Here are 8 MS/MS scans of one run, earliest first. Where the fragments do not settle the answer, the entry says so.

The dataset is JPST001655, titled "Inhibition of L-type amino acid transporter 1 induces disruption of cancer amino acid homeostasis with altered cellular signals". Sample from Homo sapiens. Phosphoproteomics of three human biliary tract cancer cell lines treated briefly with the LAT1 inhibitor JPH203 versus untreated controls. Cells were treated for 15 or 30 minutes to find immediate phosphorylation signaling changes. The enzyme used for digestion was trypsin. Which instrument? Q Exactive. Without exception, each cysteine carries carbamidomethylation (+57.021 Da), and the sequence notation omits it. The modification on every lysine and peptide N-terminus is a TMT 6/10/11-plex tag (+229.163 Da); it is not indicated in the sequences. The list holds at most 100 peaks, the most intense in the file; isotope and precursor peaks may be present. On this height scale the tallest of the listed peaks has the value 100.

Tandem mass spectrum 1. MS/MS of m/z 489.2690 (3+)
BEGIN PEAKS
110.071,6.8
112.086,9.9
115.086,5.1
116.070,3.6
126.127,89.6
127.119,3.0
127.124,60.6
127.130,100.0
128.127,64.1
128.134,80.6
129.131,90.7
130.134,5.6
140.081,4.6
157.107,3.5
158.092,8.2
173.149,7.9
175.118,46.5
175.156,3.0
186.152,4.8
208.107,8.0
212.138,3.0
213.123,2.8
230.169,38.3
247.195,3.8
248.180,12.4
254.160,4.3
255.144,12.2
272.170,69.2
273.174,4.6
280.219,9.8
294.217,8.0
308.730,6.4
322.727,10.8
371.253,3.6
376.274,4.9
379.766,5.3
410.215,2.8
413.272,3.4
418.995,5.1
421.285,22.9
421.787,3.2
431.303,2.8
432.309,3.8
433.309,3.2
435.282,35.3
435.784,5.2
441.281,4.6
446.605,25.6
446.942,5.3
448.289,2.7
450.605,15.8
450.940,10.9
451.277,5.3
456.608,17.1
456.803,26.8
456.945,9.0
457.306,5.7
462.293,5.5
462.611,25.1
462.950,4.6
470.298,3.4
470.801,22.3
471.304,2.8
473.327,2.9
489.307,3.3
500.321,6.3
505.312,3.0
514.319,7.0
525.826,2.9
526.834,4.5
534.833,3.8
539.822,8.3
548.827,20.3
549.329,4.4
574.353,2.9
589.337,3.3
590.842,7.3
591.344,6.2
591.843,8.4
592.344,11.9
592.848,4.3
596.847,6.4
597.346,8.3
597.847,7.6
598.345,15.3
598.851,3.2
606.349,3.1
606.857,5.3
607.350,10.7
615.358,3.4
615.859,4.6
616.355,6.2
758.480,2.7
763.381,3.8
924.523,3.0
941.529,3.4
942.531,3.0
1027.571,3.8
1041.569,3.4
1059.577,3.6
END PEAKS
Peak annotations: 175.118 (y1+ +R), 272.170 (y2+ +P), 294.217 (b1++ +K), 322.727 (b2++ +G), 371.253 (b3++ +P), 435.282 (b4++ +Q), 470.801 (b5++ +A), 514.319 (b6++ +S), 157.107 (y1-H2O+), 158.092 (y1-NH3+), 254.160 (y2-H2O+), 255.144 (y2-NH3+), 505.312 (b6-H2O++), 548.827 (b7-H3PO4++), 456.608 (p-H3PO4+++), 112.086 (imm R-NH3), 230.169 (whole tag), 126.127 (reporter), 127.119 (reporter), 127.124 (reporter), 127.130 (reporter), 128.127 (reporter), 128.134 (reporter), 129.131 (reporter), 130.134 (reporter), 273.174 (y2+ iso1), 435.784 (b4++ iso1), 456.945 (p-H3PO4+++ iso1), 471.304 (b5++ iso1), 549.329 (b7-H3PO4++ iso1)
Potential peptides:
1. KGPQASS(+79.97)PR [95%]
2. KGPQAS(+79.97)SPR [5%]
Bond coverage: 8 of 8; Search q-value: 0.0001

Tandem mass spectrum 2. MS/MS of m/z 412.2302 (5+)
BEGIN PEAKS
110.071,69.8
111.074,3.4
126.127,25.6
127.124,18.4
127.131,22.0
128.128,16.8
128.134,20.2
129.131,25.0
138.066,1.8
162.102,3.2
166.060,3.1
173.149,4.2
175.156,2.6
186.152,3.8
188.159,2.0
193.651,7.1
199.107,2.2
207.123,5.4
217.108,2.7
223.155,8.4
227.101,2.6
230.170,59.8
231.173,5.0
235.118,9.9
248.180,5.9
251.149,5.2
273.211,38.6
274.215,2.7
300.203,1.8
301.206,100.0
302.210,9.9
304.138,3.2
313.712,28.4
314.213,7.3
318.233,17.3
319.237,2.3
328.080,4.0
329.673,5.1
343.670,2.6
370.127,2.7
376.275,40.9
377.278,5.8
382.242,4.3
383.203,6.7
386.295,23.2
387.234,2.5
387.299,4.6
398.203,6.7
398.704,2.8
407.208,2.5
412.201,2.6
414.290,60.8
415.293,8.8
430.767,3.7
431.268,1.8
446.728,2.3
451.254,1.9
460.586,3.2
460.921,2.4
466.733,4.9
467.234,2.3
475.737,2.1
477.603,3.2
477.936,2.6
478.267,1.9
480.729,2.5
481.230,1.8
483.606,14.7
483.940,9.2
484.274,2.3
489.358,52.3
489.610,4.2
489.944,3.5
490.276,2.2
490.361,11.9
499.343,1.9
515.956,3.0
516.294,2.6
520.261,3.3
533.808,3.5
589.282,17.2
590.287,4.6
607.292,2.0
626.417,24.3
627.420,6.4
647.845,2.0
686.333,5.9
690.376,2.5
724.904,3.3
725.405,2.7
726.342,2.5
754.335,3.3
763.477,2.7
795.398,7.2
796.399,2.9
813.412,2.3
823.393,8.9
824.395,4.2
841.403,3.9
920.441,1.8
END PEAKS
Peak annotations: 376.275 (y1+ +K), 489.358 (y2+ +L), 626.417 (y3+ +H), 313.712 (y3++), 763.477 (y4+ +H), 382.242 (y4++), 430.767 (y5++ +P), 301.206 (b1+ +A), 414.290 (b2+ +I), 533.808 (y7-H3PO4++), 724.904 (y10-H3PO4++), 813.412 (y11-H2O++), 273.211 (a1+), 386.295 (a2+), 199.107 (internal-PE-CO), 207.123 (internal-PH-CO), 223.155 (internal-HL-CO), 227.101 (internal-PE), 235.118 (internal-PH), 251.149 (internal-HL), 383.203 (internal-PER), 520.261 (internal-PERH), 110.071 (imm H), 230.170 (whole tag), 126.127 (reporter), 127.124 (reporter), 127.131 (reporter), 128.128 (reporter), 128.134 (reporter), 129.131 (reporter), 111.074 (imm H iso1), 231.173 (whole tag iso1), 274.215 (a1+ iso1), 302.210 (b1+ iso1), 314.213 (y3++ iso1), 377.278 (y1+ iso1), 387.299 (a2+ iso1), 415.293 (b2+ iso1), 431.268 (y5++ iso1), 627.420 (y3+ iso1), 725.405 (y10-H3PO4++ iso1)
Potential peptides:
1. AIPPERHS(+79.97)PHHLK [99%]
Bond coverage: 7 of 12; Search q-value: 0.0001

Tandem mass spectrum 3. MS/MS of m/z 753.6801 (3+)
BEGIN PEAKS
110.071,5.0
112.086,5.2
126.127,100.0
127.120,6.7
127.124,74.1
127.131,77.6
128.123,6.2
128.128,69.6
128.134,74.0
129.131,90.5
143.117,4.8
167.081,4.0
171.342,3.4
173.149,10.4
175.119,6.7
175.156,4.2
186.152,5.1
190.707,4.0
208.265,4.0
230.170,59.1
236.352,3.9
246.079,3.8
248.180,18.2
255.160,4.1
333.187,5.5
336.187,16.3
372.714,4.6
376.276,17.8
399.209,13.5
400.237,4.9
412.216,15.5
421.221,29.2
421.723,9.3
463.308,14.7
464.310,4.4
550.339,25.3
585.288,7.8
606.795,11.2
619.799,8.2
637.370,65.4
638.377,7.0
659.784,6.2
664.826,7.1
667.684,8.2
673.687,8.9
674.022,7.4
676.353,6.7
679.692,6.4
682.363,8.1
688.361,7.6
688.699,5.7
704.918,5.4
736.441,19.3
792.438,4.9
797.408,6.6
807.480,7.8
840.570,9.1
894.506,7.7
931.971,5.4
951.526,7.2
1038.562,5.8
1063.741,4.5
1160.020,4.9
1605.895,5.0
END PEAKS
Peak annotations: 376.276 (y1+ +K), 463.308 (y2+ +S), 550.339 (y3+ +S), 637.370 (y4+ +S), 736.441 (y5+ +V), 807.480 (y6+ +A), 894.506 (y7+ +S), 951.526 (y8+ +G), 1038.562 (y9+ +S), 400.237 (b2-H3PO4+), 336.187 (b4-H3PO4++), 112.086 (imm R-NH3), 230.170 (whole tag), 126.127 (reporter), 127.120 (reporter), 127.124 (reporter), 127.131 (reporter), 128.123 (reporter), 128.128 (reporter), 128.134 (reporter), 129.131 (reporter), 464.310 (y2+ iso1), 638.377 (y4+ iso1)
Potential peptides:
1. T(+79.97)SRDTS(+79.97)PSSGSAVSSSK [35%]
2. TS(+79.97)RDTS(+79.97)PSSGSAVSSSK [35%]
3. T(+79.97)SRDTSPS(+79.97)SGSAVSSSK [5%]
4. TS(+79.97)RDTSPS(+79.97)SGSAVSSSK [5%]

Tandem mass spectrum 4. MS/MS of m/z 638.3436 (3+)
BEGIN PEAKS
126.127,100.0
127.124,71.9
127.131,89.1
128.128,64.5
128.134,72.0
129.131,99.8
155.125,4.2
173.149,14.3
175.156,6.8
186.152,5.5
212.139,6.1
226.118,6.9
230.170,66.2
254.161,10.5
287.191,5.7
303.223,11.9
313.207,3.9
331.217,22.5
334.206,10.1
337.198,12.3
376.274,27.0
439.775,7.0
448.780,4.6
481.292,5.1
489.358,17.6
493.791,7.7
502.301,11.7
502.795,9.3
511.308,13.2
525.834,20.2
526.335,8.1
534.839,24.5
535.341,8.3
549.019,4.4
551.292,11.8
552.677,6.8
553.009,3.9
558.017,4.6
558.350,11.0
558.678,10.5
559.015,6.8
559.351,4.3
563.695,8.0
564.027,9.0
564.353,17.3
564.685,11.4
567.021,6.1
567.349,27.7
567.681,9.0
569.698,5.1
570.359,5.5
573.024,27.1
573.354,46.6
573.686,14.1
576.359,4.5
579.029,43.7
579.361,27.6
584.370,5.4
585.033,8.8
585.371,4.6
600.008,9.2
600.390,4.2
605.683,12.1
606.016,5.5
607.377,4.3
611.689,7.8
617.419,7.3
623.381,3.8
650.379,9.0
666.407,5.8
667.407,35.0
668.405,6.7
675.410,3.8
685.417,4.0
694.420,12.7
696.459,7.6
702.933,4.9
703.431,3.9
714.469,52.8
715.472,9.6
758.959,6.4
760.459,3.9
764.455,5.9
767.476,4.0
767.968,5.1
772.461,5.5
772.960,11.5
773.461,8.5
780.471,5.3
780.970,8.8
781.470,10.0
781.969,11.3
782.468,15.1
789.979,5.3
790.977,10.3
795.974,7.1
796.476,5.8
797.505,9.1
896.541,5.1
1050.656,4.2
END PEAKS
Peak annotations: 376.274 (y1+ +K), 489.358 (y2+ +L), 617.419 (y3+ +Q), 714.469 (y4+ +P), 331.217 (b1+ +T), 584.370 (b3+ +PR), 600.390 (y3-NH3+), 696.459 (y4-H2O+), 797.505 (y5-H3PO4+), 1050.656 (y7-H3PO4+), 525.834 (y7-H3PO4++), 567.349 (b3-NH3+), 667.407 (b4-H3PO4+), 334.206 (b4-H3PO4++), 764.455 (b5-H3PO4+), 551.292 (b7-H3PO4++), 303.223 (a1+), 605.683 (p-H3PO4+++), 230.170 (whole tag), 126.127 (reporter), 127.124 (reporter), 127.131 (reporter), 128.128 (reporter), 128.134 (reporter), 129.131 (reporter), 526.335 (y7-H3PO4++ iso1), 606.016 (p-H3PO4+++ iso1), 668.405 (b4-H3PO4+ iso1), 715.472 (y4+ iso1)
Potential peptides:
1. TPRT(+79.97)PRT(+79.97)PQLK [99%]
Bond coverage: 6 of 10

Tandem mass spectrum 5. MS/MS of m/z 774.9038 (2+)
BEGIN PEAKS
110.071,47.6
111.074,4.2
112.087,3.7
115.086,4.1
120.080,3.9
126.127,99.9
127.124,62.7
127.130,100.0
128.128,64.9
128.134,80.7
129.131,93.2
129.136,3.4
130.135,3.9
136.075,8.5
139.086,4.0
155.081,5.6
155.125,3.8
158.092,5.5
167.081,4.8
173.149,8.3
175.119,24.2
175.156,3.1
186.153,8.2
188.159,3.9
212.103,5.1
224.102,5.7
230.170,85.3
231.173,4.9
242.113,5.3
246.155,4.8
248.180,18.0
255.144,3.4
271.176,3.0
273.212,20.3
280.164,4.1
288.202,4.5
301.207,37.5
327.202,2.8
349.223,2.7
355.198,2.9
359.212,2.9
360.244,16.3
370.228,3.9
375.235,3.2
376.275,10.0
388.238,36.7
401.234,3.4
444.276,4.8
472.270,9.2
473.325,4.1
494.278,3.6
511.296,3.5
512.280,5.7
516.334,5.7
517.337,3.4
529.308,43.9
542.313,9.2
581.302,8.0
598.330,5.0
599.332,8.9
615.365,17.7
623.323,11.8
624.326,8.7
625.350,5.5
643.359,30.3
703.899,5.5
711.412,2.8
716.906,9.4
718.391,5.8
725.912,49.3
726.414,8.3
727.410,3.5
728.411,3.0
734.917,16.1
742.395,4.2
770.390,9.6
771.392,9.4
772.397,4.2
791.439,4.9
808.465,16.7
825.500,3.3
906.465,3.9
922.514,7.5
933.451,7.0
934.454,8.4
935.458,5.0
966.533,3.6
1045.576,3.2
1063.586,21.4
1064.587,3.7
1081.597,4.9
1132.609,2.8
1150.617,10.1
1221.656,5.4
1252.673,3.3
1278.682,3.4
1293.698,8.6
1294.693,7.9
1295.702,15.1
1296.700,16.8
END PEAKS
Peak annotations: 175.119 (y1+ +R), 288.202 (y2+ +L), 375.235 (y3+ +S), 529.308 (y5+ +PG), 301.207 (b1+ +A), 388.238 (b2+ +S), 542.313 (b4+ +PG), 643.359 (b5+ +T), 158.092 (y1-NH3+), 271.176 (y2-NH3+), 511.296 (y5-H2O+), 512.280 (y5-NH3+), 598.330 (y6-H3PO4+), 711.412 (y7-H3PO4+), 808.465 (y8-H3PO4+), 966.533 (y10-H3PO4+), 1063.586 (y11-H3PO4+), 1150.617 (y12-H3PO4+), 370.228 (b2-H2O+), 625.350 (b5-H2O+), 922.514 (b8-H3PO4+), 273.212 (a1+), 360.244 (a2+), 615.365 (a5+), 725.912 (p-H3PO4++), 155.081 (internal-PG), 224.102 (internal-SPG-H2O), 242.113 (internal-SPG), 355.198 (internal-PGSL), 112.087 (imm R-NH3), 230.170 (whole tag), 126.127 (reporter), 127.124 (reporter), 127.130 (reporter), 128.128 (reporter), 128.134 (reporter), 129.131 (reporter), 129.136 (reporter), 130.135 (reporter), 231.173 (whole tag iso1), 726.414 (p-H3PO4++ iso1), 1064.587 (y11-H3PO4+ iso1)
Potential peptides:
1. ASPGTPLS(+79.97)PGSLR [99%]
Bond coverage: 8 of 12; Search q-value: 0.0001

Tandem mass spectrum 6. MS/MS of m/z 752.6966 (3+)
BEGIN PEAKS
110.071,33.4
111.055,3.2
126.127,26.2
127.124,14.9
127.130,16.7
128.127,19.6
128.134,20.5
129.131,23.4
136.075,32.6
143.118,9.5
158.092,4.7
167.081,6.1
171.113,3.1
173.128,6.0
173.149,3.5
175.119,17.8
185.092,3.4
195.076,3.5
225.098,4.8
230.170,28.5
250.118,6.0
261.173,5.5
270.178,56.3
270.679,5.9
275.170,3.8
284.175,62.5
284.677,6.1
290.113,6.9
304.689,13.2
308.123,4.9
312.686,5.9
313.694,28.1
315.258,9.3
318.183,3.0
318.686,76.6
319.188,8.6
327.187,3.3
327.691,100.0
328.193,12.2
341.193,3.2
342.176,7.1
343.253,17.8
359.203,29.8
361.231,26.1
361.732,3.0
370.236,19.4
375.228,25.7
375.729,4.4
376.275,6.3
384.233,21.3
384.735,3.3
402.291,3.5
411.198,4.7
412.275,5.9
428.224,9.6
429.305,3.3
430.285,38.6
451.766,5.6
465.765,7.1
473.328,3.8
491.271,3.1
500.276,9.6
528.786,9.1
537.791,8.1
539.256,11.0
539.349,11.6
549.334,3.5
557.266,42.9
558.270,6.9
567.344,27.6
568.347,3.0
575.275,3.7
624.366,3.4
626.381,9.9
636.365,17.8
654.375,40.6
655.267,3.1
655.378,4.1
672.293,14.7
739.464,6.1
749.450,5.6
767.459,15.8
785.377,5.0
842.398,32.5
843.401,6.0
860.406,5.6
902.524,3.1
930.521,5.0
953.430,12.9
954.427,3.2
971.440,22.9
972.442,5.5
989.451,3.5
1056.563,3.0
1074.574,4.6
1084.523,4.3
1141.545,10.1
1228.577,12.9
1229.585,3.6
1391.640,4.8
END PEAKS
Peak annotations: 175.119 (y1+ +R), 359.203 (y3+ +PS), 343.253 (b1+ +I), 430.285 (b2+ +S), 567.344 (b3+ +H), 284.175 (b3++), 654.375 (b4+ +S), 327.691 (b4++), 767.459 (b5+ +L), 384.233 (b5++), 930.521 (b6+ +Y), 465.765 (b6++), 1074.574 (b8+ +SG), 537.791 (b8++), 158.092 (y1-NH3+), 341.193 (y3-H2O+), 342.176 (y3-NH3+), 428.224 (y4-H3PO4+), 557.266 (y5-H3PO4+), 672.293 (y6-H3PO4+), 785.377 (y7-H3PO4+), 842.398 (y8-H3PO4+), 971.440 (y9-H3PO4+), 1084.523 (y10-H3PO4+), 1141.545 (y11-H3PO4+), 1228.577 (y12-H3PO4+), 655.267 (y12-NH3++), 1391.640 (y13-H3PO4+), 412.275 (b2-H2O+), 549.334 (b3-H2O+), 275.170 (b3-H2O++), 636.365 (b4-H2O+), 318.686 (b4-H2O++), 749.450 (b5-H2O+), 375.228 (b5-H2O++), 500.276 (b7-H2O++), 1056.563 (b8-H2O+), 528.786 (b8-H2O++), 315.258 (a1+), 402.291 (a2+), 539.349 (a3+), 626.381 (a4+), 739.464 (a5+), 902.524 (a6+), 143.118 (internal-GI-CO), 167.081 (internal-PS-H2O), 171.113 (internal-GI), 185.092 (internal-PS), 225.098 (internal-SH), 290.113 (internal-YSG-H2O), 308.123 (internal-YSG), 110.071 (imm H), 136.075 (imm Y), 230.170 (whole tag), 126.127 (reporter), 127.124 (reporter), 127.130 (reporter), 128.127 (reporter), 128.134 (reporter), 129.131 (reporter), 284.677 (b3++ iso1), 319.188 (b4-H2O++ iso1), 328.193 (b4++ iso1), 375.729 (b5-H2O++ iso1), 384.735 (b5++ iso1), 558.270 (y5-H3PO4+ iso1), 568.347 (b3+ iso1), 655.378 (b4+ iso1), 843.401 (y8-H3PO4+ iso1), 972.442 (y9-H3PO4+ iso1), 1229.585 (y12-H3PO4+ iso1)
Potential peptides:
1. ISHSLYSGIEGLDES(+79.97)PSR [99%]
Bond coverage: 9 of 17

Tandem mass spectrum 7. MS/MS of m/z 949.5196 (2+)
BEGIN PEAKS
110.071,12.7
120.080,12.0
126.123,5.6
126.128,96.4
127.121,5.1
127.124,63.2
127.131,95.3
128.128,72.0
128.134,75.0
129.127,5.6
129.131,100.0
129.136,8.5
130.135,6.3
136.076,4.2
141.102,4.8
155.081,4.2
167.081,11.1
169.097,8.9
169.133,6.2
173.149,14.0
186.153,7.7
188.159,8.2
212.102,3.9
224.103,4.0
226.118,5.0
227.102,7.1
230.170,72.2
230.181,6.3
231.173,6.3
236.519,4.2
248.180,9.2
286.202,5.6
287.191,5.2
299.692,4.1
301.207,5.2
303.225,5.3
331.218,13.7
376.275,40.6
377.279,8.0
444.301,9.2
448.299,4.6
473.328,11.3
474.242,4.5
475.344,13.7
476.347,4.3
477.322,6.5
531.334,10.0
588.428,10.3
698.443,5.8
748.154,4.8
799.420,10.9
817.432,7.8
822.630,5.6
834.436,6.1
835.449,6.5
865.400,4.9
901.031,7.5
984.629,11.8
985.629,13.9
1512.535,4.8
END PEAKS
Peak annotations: 376.275 (y1+ +K), 475.344 (y2+ +V), 588.428 (y3+ +L), 984.629 (y7+), 331.218 (b1+ +T), 444.301 (b2+ +I), 531.334 (b3+ +S), 303.225 (a1+), 230.170 (whole tag), 126.123 (reporter), 126.128 (reporter), 127.121 (reporter), 127.124 (reporter), 127.131 (reporter), 128.128 (reporter), 128.134 (reporter), 129.127 (reporter), 129.131 (reporter), 129.136 (reporter), 130.135 (reporter), 231.173 (whole tag iso1), 377.279 (y1+ iso1), 476.347 (y2+ iso1), 985.629 (y7+ iso1)
Potential peptides:
1. TISTS(+79.97)DPAEVLVK [50%]
2. TIST(+79.97)SDPAEVLVK [45%]

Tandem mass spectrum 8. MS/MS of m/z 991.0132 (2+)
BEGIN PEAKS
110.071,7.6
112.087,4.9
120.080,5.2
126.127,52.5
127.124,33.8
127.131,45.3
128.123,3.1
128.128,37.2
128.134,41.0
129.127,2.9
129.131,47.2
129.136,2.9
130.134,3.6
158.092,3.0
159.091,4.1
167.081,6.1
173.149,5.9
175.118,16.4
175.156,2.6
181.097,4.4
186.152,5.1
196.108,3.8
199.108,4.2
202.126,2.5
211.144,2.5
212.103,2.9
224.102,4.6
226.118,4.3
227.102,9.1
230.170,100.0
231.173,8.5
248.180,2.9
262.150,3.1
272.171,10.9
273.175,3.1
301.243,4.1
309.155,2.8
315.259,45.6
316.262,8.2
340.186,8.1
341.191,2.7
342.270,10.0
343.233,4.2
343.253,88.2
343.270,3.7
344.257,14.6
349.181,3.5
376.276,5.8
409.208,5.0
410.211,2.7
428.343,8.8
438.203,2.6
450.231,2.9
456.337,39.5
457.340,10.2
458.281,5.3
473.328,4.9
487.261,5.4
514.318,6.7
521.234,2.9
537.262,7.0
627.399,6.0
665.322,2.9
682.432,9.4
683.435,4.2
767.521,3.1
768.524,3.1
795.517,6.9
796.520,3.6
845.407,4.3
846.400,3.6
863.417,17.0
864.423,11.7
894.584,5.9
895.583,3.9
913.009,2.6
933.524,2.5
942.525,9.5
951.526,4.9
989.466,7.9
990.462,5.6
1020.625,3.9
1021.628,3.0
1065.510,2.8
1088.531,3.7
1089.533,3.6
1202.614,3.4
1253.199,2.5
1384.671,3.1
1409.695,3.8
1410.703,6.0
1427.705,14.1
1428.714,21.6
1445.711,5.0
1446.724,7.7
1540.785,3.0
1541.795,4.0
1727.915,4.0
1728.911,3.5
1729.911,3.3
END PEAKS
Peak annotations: 175.118 (y1+ +R), 262.150 (y2+ +S), 349.181 (y3+ +S), 450.231 (y4+ +T), 537.262 (y5+ +S), 665.322 (y6+ +Q), 863.417 (y8+ +PT), 343.253 (b1+ +I), 456.337 (b2+ +I), 682.432 (b4+ +PE), 795.517 (b5+ +L), 894.584 (b6+ +V), 158.092 (y1-NH3+), 845.407 (y8-H2O+), 846.400 (y8-NH3+), 1088.531 (y11-H3PO4+), 1427.705 (y14-H3PO4+), 1540.785 (y15-H3PO4+), 1020.625 (b8-H3PO4+), 315.259 (a1+), 428.343 (a2+), 767.521 (a5+), 181.097 (internal-PT-H2O), 199.108 (internal-PT), 211.144 (internal-IP), 227.102 (internal-PE), 340.186 (internal-IPE), 112.087 (imm R-NH3), 230.170 (whole tag), 126.127 (reporter), 127.124 (reporter), 127.131 (reporter), 128.123 (reporter), 128.128 (reporter), 128.134 (reporter), 129.127 (reporter), 129.131 (reporter), 129.136 (reporter), 130.134 (reporter), 231.173 (whole tag iso1), 316.262 (a1+ iso1), 341.191 (internal-IPE iso1), 344.257 (b1+ iso1), 457.340 (b2+ iso1), 683.435 (b4+ iso1), 768.524 (a5+ iso1), 796.520 (b5+ iso1), 864.423 (y8+ iso1), 895.583 (b6+ iso1), 1021.628 (b8-H3PO4+ iso1), 1089.533 (y11-H3PO4+ iso1), 1428.714 (y14-H3PO4+ iso1), 1541.795 (y15-H3PO4+ iso1)
Potential peptides:
1. IIPELVGS(+79.97)PTQSTSSR [99%]
Bond coverage: 12 of 15; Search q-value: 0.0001